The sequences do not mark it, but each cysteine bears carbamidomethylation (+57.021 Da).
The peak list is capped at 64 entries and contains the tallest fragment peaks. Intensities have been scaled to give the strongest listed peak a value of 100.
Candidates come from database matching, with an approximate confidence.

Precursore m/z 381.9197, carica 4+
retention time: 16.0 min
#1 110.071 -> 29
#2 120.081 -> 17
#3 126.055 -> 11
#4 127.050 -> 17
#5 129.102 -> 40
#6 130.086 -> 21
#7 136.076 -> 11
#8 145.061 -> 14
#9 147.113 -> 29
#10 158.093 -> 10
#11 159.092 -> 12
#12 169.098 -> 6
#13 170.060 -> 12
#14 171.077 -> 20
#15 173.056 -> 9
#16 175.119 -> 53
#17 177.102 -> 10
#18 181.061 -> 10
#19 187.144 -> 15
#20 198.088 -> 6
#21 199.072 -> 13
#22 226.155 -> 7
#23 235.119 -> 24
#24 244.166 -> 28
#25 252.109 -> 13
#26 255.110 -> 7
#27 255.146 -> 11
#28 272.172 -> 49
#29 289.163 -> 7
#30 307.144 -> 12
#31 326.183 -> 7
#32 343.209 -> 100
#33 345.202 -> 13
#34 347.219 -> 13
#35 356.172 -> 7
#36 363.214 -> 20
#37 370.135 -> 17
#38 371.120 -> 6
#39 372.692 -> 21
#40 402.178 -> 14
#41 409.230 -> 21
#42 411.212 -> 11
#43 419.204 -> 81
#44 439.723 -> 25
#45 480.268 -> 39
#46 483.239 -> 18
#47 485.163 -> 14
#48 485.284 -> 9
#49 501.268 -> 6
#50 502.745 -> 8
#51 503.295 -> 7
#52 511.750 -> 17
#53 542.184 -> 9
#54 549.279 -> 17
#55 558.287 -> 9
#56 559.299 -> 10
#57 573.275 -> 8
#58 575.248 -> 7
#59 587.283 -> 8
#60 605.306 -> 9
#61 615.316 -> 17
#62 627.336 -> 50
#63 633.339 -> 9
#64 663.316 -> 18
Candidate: QSGDN[Deamidated]GSGGHFAHPR (confidence 98%)
Elemental formula: C62H89N23O23; Calculated monoisotopic mass: 1523.6502 Da; Matched intensity: 38%; Cleavages seen: 9 of 14; From protein: Dynein axonemal assembly factor 1 (DNAAF1, Q8NEP3)
Peaks accounted for:
| m/z | ion |
|---|---|
| 175.119 | y1+ |
| 627.336 | y5+ |
| 272.172 | y2+ |
| 480.268 | y4+ |
| 110.071 | immonium H |
| 439.723 | y8++ |
| 409.230 | y3+ |
| 483.239 | y9++ |
| 511.750 | y10++ |
| 370.135 | b4-H2O+ |
| 120.081 | immonium F |
| 485.163 | b5-H2O+ |
| 252.109 | int GGH |
| 199.072 | b2-NH3+ |
| 411.212 | y7++ |
| 255.146 | y2-NH3+ |
| 158.093 | y1-NH3+ |
| 542.184 | b6-H2O+ |
| 502.745 | y10-H2O++ |
| 255.110 | b3-H2O+ |
| 356.172 | int HFA |
| 371.120 | b4-NH3+ |
| 198.088 | b2-H2O+ |

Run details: The biological source of the sample is Homo sapiens. Recorded for this sample: clinical group: histologically normal; time: adult; material: testis; extract: basic reversed-phase peptide fractionation; method: basic reversed-phase fractionation, LTQ Orbitrap Elite; fraction: 16. The digesting enzyme was trypsin. Ion dissociation was performed by HCD.